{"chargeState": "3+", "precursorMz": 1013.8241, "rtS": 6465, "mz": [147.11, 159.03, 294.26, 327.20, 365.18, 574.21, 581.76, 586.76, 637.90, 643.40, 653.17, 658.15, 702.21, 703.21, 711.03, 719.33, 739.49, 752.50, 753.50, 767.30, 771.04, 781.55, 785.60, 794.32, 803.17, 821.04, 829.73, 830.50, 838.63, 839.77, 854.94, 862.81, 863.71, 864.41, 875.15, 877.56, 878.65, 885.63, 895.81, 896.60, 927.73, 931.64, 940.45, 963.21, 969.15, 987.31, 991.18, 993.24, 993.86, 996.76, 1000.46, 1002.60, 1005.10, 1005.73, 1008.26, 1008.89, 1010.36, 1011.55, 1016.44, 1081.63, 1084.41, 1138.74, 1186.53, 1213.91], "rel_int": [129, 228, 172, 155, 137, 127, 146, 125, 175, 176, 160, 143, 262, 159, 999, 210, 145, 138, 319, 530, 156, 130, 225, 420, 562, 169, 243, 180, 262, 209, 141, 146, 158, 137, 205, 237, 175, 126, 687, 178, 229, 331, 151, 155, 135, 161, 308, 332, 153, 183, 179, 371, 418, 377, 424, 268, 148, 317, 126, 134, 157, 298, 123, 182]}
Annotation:
  147.11 y1
  294.26 y2
  365.18 y3
  895.81 y8
  1081.63 y9
  1138.74 y10
  658.15 b6
  987.31 b9
  711.03 b13^2
  767.30 b14^2
  803.17 b15^2
  838.63 b16^2
  1008.26 p-H2O^3
  159.03 imm. W
Top hit: QAIDDDSNQTGQM(ox)LAALLGWPQGTFAFK
Reliability: very likely, 90%
Modified residues: oxidation on M13
Calculated mass: 3038.4444 Da
Intensity explained: 32%
Backbone bonds with an ion: 12 of 27
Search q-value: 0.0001
Measured neutral mass: 3038.450 Da
Order not fixed by the main ion series: Q1-D6, S7-Q9, T10-M13, P21-F25

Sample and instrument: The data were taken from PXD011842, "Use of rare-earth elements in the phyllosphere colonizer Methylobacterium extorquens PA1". In terms of species, the sample is from Methylorubrum extorquens PA1. The sample: strain: PA1; material: bacterial cells. Peptides were produced with trypsin as the protease. Precursors were fragmented using HCD; instrument: Orbitrap Fusion. Expect fragment mass errors of up to 0.5 m/z.